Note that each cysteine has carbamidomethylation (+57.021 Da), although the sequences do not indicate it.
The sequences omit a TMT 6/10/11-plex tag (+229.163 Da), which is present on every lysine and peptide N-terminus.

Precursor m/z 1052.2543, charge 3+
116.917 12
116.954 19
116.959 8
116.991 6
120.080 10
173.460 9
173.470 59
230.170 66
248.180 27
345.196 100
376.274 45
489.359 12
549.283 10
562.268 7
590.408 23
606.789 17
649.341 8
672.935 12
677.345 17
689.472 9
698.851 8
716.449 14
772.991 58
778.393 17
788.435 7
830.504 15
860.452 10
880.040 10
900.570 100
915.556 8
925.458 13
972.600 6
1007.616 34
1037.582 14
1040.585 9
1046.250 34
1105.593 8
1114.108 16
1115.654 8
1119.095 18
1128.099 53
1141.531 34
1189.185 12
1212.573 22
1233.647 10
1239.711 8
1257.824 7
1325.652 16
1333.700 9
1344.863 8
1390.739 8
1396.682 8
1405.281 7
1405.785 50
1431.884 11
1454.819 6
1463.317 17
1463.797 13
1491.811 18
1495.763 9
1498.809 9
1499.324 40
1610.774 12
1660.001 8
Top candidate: N[+0.9840]GFQTFTDALAVDLSSKPNVTIK
Chance of being right: 0.99
PTMs: deamidation on N1; Monoisotopic mass: 3153.7530 Da; Precursor mass error: -3.8 ppm; Share of listed intensity explained: 71%; Bonds covered: 19 of 22; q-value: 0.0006; Protein's organism: Chaetomium thermophilum; Residues the ladder does not order: G2-F3, T7-D8, P18-N19
Labelled peaks: 345.196: b1, 900.570: y6, 230.170: intact tag, 772.991: y10++, 1128.099: b17++, 1405.785: y22++, 376.274: y1, 1141.531: b8, 1007.616: y15++, 1046.250: prec-H2O+++, 590.408: y3, 1212.573: b9, 1119.095: b17-H2O++, 677.345: b4, 778.393: b5, 1325.652: b10, 830.504: y11++, 716.449: y9++, 925.458: b6, 1189.185: y18++, 672.935: y8++, 1610.774: b13, 489.359: y2, 1431.884: y9, 549.283: b3, 880.040: y12++, 1233.647: b19++, 120.080: Imm-F, 1333.700: b21++, 689.472: y4, 1495.763: b12, 1396.682: b11, 915.556: y13++, 1344.863: y8, 1239.711: y19++, 1660.001: y11, 1115.654: y17++, 1257.824: y7

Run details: Taxonomy: Thermochaetoides thermophila. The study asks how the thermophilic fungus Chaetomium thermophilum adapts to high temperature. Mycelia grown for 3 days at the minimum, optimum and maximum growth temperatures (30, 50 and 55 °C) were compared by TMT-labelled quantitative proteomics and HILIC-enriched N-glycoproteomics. Sample conditions: strain: CGMCC 3.17990; material: mycelium; medium: CCM medium; time: 3 days growth; temperature: 30, 50 and 55 °C mixed in one TMT set; fraction: 15. Enzymatic digestion was performed using trypsin. Which instrument and fragmentation? Q Exactive Plus and HCD.